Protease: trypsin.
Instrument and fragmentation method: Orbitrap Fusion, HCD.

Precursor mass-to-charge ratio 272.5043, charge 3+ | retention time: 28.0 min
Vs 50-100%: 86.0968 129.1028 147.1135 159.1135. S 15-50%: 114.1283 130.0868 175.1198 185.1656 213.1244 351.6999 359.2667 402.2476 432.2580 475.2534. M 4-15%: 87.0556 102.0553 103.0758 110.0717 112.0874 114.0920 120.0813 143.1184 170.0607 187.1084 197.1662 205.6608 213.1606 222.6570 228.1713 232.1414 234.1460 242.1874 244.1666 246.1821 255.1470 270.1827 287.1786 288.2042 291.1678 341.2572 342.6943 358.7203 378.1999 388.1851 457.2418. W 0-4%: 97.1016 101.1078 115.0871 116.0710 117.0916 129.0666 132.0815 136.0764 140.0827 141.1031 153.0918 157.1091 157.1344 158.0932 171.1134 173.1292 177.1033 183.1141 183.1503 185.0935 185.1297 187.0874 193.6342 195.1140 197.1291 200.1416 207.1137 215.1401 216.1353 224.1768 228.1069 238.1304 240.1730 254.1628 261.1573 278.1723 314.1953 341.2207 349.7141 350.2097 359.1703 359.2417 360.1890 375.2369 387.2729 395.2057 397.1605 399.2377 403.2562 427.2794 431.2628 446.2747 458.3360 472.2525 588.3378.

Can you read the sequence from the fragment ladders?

Precursor: m/z 272.5043; charge: 3+; neutral mass: 814.491 Da.

We read the y series from the C-terminus, starting from water plus a proton (19.018):
y1 147.1135: +128.0957 = K
y2 234.1460: +87.0325 = S
y3 291.1678: +57.0218 = G
y4 378.1999: +87.0321 = S
y5 475.2534: +97.0535 = P
y6 588.3378: +113.0844 = L/I
The last y ion falls 227.16 short of MH+, which corresponds to possibly K + V

In the b series, reading runs from the N-terminus and begins at a proton (1.007):
b2 228.1713: +227.1640 = possibly K + V
b3 341.2572: +113.0859 = L/I

What the steps support is [gap 227.1640]LPSGSK; they leave the rest open. L stands for leucine or isoleucine, which have the same mass.

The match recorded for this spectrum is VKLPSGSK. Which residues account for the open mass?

227.1640: VK, 227.163 by calculation
Its calculated mass is 814.491 Da, and the precursor gives 814.491.

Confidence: 99%
Marked peaks: {"147.1135": "y1", "234.1460": "y2", "291.1678": "y3", "378.1999": "y4", "475.2534": "y5", "238.1304": "y5++", "588.3378": "y6", "358.7203": "y7++", "228.1713": "b2", "341.2572": "b3", "129.1028": "y1-H2O", "130.0868": "y1-NH3", "216.1353": "y2-H2O", "360.1890": "y4-H2O", "457.2418": "y5-H2O", "349.7141": "y7-H2O++", "350.2097": "y7-NH3++", "86.0968": "imm(L/I)", "101.1078": "imm(K)"}